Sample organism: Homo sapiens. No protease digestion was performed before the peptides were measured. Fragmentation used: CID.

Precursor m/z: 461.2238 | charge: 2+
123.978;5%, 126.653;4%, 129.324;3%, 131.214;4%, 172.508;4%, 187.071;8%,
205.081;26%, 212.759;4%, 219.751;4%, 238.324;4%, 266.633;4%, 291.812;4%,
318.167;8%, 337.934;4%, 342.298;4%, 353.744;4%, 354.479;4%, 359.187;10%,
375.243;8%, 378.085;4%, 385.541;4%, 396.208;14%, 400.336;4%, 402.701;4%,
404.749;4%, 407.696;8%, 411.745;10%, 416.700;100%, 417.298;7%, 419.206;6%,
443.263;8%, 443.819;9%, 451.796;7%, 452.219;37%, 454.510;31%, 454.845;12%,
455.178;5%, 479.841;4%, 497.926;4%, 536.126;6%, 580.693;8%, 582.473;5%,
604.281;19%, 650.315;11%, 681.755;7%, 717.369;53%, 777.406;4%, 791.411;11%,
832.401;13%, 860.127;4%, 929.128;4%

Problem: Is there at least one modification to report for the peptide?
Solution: No.

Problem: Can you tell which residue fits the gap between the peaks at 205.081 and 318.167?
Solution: Spacing 113.086 -> leucine or isoleucine (L/I), residue mass 113.084.

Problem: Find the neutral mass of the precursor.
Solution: The value is 920.433 Da, the product of (m/z − 1.00728) and 2.

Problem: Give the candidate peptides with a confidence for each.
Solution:
- DRFGGALDA | very high, 99%

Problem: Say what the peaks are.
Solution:
- 187.071: y2-H2O+
- 205.081: y2+
- 318.167: y3+
- 359.187: b7++
- 407.696: b8-H2O++
- 416.700: b8++
- 419.206: b3+
- 452.219: parent-H2O++
- 604.281: b6+
- 650.315: y7+
- 717.369: b7+
- 832.401: b8+

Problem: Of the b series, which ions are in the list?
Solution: b3, b6, b7 and b8.